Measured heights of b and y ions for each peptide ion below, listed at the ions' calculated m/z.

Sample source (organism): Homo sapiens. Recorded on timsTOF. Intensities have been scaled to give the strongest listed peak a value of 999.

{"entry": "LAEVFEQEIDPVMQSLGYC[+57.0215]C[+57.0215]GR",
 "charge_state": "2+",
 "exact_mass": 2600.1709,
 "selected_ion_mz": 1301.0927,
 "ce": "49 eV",
 "Mz": [232.140, 392.171, 413.239, 552.202, 689.350, 715.265, 772.286, 817.409, 885.371, 972.403, 1059.536, 1174.563, 1370.684, 1542.650],
 "int": [322, 503, 999, 221, 463, 865, 215, 563, 463, 449, 241, 382, 221, 282],
 "annotation": ["y2", "y3", "b4", "y4", "b6", "y5", "y6", "b7", "y7", "y8", "b9", "b10", "b12", "y13"]}

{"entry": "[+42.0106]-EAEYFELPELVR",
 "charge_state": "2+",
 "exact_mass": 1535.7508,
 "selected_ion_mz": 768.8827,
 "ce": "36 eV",
 "Mz": [243.098, 274.187, 372.140, 387.271, 516.314, 535.203, 613.367, 682.272, 726.451, 811.314, 855.493, 924.399, 1002.562, 1165.625, 1263.578, 1294.668],
 "int": [294, 184, 999, 195, 161, 402, 955, 256, 569, 376, 482, 79, 436, 446, 48, 138],
 "annotation": ["b2", "y2", "b3", "y3", "y4", "b4", "y5", "b5", "y6", "b6", "y7", "b7", "y8", "y9", "b10", "y10"]}

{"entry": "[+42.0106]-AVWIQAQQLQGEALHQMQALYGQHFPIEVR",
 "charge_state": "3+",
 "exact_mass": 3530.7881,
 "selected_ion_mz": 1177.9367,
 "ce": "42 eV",
 "Mz": [512.287, 613.367, 640.345, 711.382, 760.435, 897.494, 922.476, 967.500, 1069.552, 1080.584, 1162.584],
 "int": [897, 479, 591, 918, 489, 357, 673, 316, 449, 489, 999],
 "annotation": ["b4", "y5", "b5", "b6", "y6", "y7", "b16(2+)", "b8", "y18(2+)", "b9", "y20(2+)"]}

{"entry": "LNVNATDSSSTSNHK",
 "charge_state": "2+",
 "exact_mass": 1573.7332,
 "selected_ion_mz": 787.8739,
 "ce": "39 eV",
 "Mz": [228.134, 284.172, 327.203, 398.215, 441.246, 485.247, 512.283, 586.294, 613.330, 673.326, 728.357, 760.358, 815.389, 847.390, 962.417, 989.453, 1063.465, 1090.501, 1134.502, 1248.545, 1347.614],
 "int": [970, 536, 779, 999, 911, 683, 455, 309, 257, 742, 338, 852, 184, 338, 470, 323, 845, 514, 198, 309, 367],
 "annotation": ["b2", "y2", "b3", "y3", "b4", "y4", "b5", "y5", "b6", "y6", "b7", "y7", "b8", "y8", "y9", "b10", "y10", "b11", "y11", "y12", "y13"]}

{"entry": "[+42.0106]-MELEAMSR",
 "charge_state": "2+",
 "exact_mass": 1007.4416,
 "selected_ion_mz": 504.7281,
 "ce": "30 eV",
 "Mz": [262.151, 303.101, 393.191, 416.185, 464.229, 545.228, 593.271, 706.355, 835.398],
 "int": [161, 226, 248, 151, 491, 65, 999, 718, 647],
 "annotation": ["y2", "b2", "y3", "b3", "y4", "b4", "y5", "y6", "y7"]}

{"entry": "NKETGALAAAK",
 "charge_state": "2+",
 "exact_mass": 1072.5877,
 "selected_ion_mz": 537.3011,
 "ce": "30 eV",
 "Mz": [218.150, 243.145, 289.187, 360.224, 372.188, 473.235, 473.308, 530.257, 544.345, 601.294, 601.367, 702.414, 714.378, 785.415, 831.457, 856.452, 927.489, 959.552],
 "int": [64, 310, 64, 105, 366, 104, 233, 83, 122, 75, 281, 999, 157, 152, 744, 154, 67, 64],
 "annotation": ["y2", "b2", "y3", "y4", "b3", "b4", "y5", "b5", "y6", "b6", "y7", "y8", "b7", "b8", "y9", "b9", "b10", "y10"]}

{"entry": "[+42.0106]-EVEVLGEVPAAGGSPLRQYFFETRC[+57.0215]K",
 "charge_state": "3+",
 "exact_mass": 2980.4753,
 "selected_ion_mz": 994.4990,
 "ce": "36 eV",
 "Mz": [639.800, 669.345, 822.919, 894.946, 897.456, 987.472, 994.494, 994.509, 1092.555],
 "int": [615, 633, 633, 319, 692, 508, 999, 934, 219],
 "annotation": ["y9(2+)", "b6", "y12(2+)", "y14(2+)", "b8", "y7", "y17(2+)", "b9", "y19(2+)"]}

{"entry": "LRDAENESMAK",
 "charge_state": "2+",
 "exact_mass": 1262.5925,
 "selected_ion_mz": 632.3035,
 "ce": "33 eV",
 "Mz": [218.150, 349.190, 385.219, 436.222, 456.257, 565.265, 585.299, 679.308, 699.342, 808.351, 828.385, 879.388, 915.417, 994.415, 1046.457, 1117.494],
 "int": [119, 192, 137, 809, 227, 166, 206, 380, 530, 229, 640, 280, 854, 243, 999, 256],
 "annotation": ["y2", "y3", "b3", "y4", "b4", "y5", "b5", "y6", "b6", "y7", "b7", "y8", "b8", "y9", "b9", "b10"]}

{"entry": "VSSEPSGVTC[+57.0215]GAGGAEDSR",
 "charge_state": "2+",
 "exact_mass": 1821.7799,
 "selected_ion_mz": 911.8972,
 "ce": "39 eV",
 "Mz": [262.151, 403.182, 587.267, 644.289, 691.301, 743.357, 762.338, 819.359, 844.405, 1004.435, 1080.438, 1132.494, 1179.506, 1236.527, 1420.612],
 "int": [680, 520, 999, 381, 444, 652, 444, 541, 527, 430, 430, 409, 451, 618, 375],
 "annotation": ["y2", "b4", "b6", "b7", "y7", "b8", "y8", "y9", "b9", "b10", "y11", "b12", "y12", "y13", "y15"]}